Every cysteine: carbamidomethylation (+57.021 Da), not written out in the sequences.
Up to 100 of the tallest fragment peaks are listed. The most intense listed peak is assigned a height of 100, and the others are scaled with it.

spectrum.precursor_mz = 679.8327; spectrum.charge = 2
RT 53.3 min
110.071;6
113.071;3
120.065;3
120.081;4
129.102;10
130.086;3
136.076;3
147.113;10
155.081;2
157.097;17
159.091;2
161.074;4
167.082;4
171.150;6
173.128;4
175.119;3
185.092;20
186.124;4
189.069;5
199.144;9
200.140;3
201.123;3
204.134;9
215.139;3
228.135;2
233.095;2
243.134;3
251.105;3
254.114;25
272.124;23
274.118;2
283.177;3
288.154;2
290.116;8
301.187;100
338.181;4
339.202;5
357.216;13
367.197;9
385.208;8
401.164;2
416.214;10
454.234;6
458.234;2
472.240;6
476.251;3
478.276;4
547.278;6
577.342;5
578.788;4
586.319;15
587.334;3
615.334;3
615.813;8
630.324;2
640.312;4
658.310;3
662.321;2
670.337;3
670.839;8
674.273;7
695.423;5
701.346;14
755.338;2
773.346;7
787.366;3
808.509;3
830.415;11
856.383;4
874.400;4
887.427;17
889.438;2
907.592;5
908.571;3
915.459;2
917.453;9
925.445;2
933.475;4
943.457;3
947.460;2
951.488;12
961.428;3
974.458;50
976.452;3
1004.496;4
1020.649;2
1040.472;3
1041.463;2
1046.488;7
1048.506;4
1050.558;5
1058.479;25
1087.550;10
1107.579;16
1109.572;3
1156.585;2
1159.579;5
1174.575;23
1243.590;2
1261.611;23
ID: PSSISWDGLDPGK
Confidence: 99%
Modifications: none
Chemical formula: C60H91N15O21
Calculated monoisotopic mass: 1357.6514 Da
Matched intensity: 66%
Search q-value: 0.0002
Protein's organism: Mus musculus
Precursor neutral mass: 1357.651 Da
Order not fixed by the main ion series: G8-L9
Peak annotations: y1-18 = 129.102 | y1-17 = 130.086 | y1 = 147.113 | PG internal = 155.081 | a2 = 157.097 | immonium W = 159.091 | b2-18 = 167.082 | SI-28 internal = 173.128 | b2 = 185.092 | y2-18 = 186.124 | SI internal = 201.123 | y2 = 204.134 | b3-18 = 254.114 | b3 = 272.124 | SW internal = 274.118 | y3-18 = 283.177 | SSI internal = 288.154 | y3 = 301.187 | a4 = 357.216 | b4-18 = 367.197 | b4 = 385.208 | DGLD internal = 401.164 | y4 = 416.214 | b5-18 = 454.234 | b5 = 472.240 | y11-18^2 = 578.788 | y6 = 586.319 | b6-18 = 640.312 | y7 = 701.346 | b7-18 = 755.338 | b7 = 773.346 | y8 = 887.427 | a9 = 915.459 | b9-18 = 925.445 | b9 = 943.457 | y9 = 974.458 | b10-18 = 1040.472 | b10 = 1058.479 | y10 = 1087.550 | y11 = 1174.575 | y12-18 = 1243.590 | y12 = 1261.611

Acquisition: Sample species: Mus musculus. The sample: material: primary myoblasts; genotype: floxed control (Tnf flox); time: 2 days differentiation; extract: cytoplasmic protein fraction. The peptides result from digestion with trypsin. MS2 spectra: HCD, acquired on Orbitrap Exploris 480.